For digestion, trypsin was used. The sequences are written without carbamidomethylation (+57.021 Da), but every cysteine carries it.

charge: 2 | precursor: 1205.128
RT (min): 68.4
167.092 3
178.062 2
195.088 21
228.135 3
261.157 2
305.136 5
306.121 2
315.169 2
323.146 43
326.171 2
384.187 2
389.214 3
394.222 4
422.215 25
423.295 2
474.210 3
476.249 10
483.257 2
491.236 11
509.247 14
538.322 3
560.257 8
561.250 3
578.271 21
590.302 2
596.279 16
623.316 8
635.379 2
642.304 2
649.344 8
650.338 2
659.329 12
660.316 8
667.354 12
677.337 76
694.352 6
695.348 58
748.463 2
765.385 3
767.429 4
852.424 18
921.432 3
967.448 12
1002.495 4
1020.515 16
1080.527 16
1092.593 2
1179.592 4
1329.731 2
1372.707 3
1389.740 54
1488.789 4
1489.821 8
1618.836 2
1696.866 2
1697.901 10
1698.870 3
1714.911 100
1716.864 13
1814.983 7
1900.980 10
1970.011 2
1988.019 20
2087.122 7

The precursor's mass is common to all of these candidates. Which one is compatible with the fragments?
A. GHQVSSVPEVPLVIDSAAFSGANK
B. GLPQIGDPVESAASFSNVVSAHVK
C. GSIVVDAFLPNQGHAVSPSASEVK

Pick A, GHQVSSVPEVPLVIDSAAFSGANK.

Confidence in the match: near certain
Ions assigned: 167.092 = a2, 195.088 = b2, 228.135 = int(QV), 261.157 = y2, 305.136 = b3-H2O, 306.121 = b3-NH3, 315.169 = y3-NH3, 323.146 = b3, 326.171 = int(VPE), 389.214 = y4, 394.222 = a4, 422.215 = b4, 423.295 = int(PLVI), 476.249 = y5, 491.236 = b5-H2O, 509.247 = b5, 538.322 = int(PLVID), 578.271 = b6-H2O, 590.302 = y12²⁺, 596.279 = b6, 623.316 = y6, 635.379 = int(PEVPLV), 667.354 = a7, 677.337 = b7-H2O, 694.352 = y7, 695.348 = b7, 765.385 = y8, 852.424 = y9, 921.432 = b9, 967.448 = y10, 1002.495 = b10-H2O, 1020.515 = b10, 1080.527 = y11, 1179.592 = y12, 1329.731 = b13, 1372.707 = y14-NH3, 1389.740 = y14, 1488.789 = y15, 1696.866 = y17-H2O, 1697.901 = b17-H2O, 1698.870 = b17-NH3, 1714.911 = y17, 1900.980 = y19, 1970.011 = y20-H2O, 1988.019 = y20, 2087.122 = y21